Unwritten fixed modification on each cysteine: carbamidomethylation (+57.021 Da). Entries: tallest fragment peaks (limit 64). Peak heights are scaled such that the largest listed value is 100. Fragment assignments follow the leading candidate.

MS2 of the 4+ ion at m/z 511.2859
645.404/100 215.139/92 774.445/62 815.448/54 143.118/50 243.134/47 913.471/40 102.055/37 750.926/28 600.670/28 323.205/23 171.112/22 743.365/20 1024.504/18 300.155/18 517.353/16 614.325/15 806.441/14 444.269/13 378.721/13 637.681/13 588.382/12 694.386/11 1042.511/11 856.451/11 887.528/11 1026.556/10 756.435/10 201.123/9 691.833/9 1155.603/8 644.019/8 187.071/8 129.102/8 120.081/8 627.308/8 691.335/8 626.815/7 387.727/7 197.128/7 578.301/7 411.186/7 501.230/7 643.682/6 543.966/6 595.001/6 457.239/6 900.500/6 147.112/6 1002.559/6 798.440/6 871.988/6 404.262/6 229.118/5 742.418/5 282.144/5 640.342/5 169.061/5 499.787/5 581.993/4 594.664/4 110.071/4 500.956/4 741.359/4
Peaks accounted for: Imm-E 102.06 | y1-H2O 129.10 | internal GL-CO 143.12 | y1 147.11 | internal EG-H2O 169.06 | internal GL 171.11 | internal EG 187.07 | internal DL-CO 201.12 | a2 215.14 | internal DL 229.12 | b2 243.13 | b3-H2O 282.14 | b3 300.16 | y6++ 323.21 | y7-H2O++ 378.72 | y7++ 387.73 | y3 404.26 | y8++ 444.27 | y13+++ 500.96 | y14+++ 543.97 | b10++ 578.30 | y5 588.38 | y16+++ 600.67 | y17+++ 643.68 | y17+++ M+1 644.02 | y6 645.40 | y12++ 694.39 | y13-NH3++ 742.42 | y13++ 750.93 | y7-H2O 756.44 | y7 774.45 | y14-H2O++ 806.44 | y14++ 815.45 | y15++ 871.99 | y8 887.53 | y16++ 900.50 | y9 1002.56 | b10 1155.60
Top hit: LEGLELRTQDLEGALRTK
Certainty: 0.99
Modified residues: none
Theoretical neutral mass: 2041.1168 Da
Backbone bonds with an ion: 13 of 17
Species: Homo sapiens
Measured neutral mass: 2041.114 Da
Stretches of unproven order: R7-Q9, A14-L15, R16-T17

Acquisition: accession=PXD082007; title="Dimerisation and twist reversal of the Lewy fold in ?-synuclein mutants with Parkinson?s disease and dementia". The sample was taken from Homo sapiens. Conditions of this sample: material: brain; extract: sarkosyl-insoluble fraction; method: label-free LC-MS/MS, Q Exactive Plus. Protease used: trypsin. The fragmentation method was HCD.